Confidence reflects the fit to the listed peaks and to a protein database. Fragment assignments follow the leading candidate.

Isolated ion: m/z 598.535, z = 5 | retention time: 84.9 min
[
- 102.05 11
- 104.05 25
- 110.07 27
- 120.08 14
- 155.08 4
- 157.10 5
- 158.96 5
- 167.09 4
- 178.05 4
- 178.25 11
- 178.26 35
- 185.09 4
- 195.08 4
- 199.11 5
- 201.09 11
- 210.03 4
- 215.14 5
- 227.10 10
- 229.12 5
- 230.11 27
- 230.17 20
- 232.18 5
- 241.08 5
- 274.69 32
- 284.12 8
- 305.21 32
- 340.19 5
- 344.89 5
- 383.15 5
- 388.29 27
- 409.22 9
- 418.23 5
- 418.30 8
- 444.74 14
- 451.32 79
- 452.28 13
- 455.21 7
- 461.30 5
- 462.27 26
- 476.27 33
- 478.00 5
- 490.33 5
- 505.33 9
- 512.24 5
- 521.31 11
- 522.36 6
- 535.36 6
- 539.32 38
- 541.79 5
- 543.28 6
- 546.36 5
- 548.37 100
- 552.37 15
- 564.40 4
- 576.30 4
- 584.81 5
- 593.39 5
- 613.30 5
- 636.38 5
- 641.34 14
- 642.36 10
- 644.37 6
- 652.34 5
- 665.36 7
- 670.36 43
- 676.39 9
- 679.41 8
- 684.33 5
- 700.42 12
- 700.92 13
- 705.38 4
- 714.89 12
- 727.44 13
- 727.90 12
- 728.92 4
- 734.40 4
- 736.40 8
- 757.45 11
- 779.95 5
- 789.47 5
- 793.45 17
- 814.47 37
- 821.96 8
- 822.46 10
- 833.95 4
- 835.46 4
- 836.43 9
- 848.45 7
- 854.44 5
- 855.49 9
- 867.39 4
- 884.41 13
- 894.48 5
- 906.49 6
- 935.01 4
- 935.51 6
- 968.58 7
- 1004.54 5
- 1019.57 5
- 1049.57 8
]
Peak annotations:
y2+: 548.37
y1+: 451.32
b3+: 670.36
b2+: 539.32
y2++: 274.69
cleaved tag: 305.21
imm(M): 104.05
y4+: 793.45
imm(F): 120.08
b7++ iso1: 700.92
b1+: 452.28
b7++: 700.42
imm(E): 102.05
b2-H2O+: 521.31
a3+: 642.36
b10++ iso1: 822.46
b5-H2O+: 836.43
b10++: 821.96
y3+: 679.41
int(EGP): 284.12
int(PELD): 455.21
y9-NH3++: 665.36
b12++ iso1: 935.51
b3-H2O+: 652.34
int(PEL): 340.19
b5+: 854.44
b8++: 728.92
b12++: 935.01
Proposed peptides:
- [+304.2071]-FSMPSLK[+304.2071]GEGPELDVNMPK[+304.2071] (99%)
Mods: a TMTpro tag on the N-terminus, a TMTpro tag on K7 and a TMTpro tag on K19; Elemental formula: C115[13C]21H221N25[15N]6O38S2; Explained intensity: 45%; Bond coverage: 12 of 18; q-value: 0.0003; Observed mass: 2987.639 Da; Order taken from the database: P4-S5, L6-K7, E9-G10, P11-E12, L13-V15

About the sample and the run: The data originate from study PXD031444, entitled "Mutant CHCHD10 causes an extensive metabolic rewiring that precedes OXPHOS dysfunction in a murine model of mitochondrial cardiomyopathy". Sample origin: Mus musculus. Conditions of this sample: material: heart. The proteins had been digested by trypsin. The peptide ions were fragmented by HCD; the mass spectrometer was Orbitrap Fusion Lumos.